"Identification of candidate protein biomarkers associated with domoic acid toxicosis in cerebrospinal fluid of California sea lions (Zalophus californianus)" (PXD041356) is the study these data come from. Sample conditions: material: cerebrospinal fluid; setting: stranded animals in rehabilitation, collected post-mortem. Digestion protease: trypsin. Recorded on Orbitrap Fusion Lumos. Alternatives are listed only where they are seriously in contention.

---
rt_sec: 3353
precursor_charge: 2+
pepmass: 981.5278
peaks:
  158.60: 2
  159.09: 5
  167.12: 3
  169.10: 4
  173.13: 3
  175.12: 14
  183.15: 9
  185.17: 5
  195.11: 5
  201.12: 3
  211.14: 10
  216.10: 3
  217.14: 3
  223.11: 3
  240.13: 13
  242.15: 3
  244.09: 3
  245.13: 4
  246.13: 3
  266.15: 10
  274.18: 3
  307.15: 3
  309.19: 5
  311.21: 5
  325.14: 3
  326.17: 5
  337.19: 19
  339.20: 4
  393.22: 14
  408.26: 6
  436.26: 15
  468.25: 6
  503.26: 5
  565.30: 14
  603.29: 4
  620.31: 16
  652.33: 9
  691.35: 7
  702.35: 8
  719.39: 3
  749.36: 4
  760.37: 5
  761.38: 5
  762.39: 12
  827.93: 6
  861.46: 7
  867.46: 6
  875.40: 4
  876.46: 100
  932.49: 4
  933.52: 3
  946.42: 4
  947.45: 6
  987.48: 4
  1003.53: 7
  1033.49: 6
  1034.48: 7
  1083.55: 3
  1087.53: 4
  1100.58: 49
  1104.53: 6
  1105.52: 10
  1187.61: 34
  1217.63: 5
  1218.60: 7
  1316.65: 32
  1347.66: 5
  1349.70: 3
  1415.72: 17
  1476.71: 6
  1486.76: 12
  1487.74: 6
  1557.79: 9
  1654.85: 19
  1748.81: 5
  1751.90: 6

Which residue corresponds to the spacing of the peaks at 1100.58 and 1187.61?
Here the gap is 87.03, a match for serine (S) with its residue mass of 87.03.

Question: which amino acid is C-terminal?
Residue: arginine (R).

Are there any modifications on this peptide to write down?
No, none to report.

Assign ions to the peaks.
175.12 is y1; 620.31 is y5; 691.35 is y6; 762.39 is y7; 861.46 is y8; 932.49 is y9; 1003.53 is y10; 1100.58 is y11; 1187.61 is y12; 1316.65 is y13; 1415.72 is y14; 1486.76 is y15; 1557.79 is y16; 1654.85 is y17; 827.93 is y17++; 1751.90 is y18; 876.46 is y18++; 211.14 is b2; 603.29 is y5-NH3; 1083.55 is y11-NH3; 867.46 is y18-H2O++; 183.15 is a2; 167.12 is internal PP-CO; 169.10 is internal PA; 195.11 is internal PP; 240.13 is internal PAA; 266.15 is internal PPA; 337.19 is internal PPAA; 339.20 is internal PAAV; 436.26 is internal PPAAV; 468.25 is internal PAAVE; 565.30 is internal PPAAVE

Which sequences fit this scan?
PLPPAAVESPAAVAAPAYNR (confidence 98%)

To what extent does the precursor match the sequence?
Calculated m/z 981.5258 implies an error of +2.0 ppm.

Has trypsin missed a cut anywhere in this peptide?
Zero missed sites.

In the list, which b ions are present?
b2.

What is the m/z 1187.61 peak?
m/z 1187.61 corresponds to y12, i.e. the last 12 residues (SPAAVAAPAYNR), charge 1+.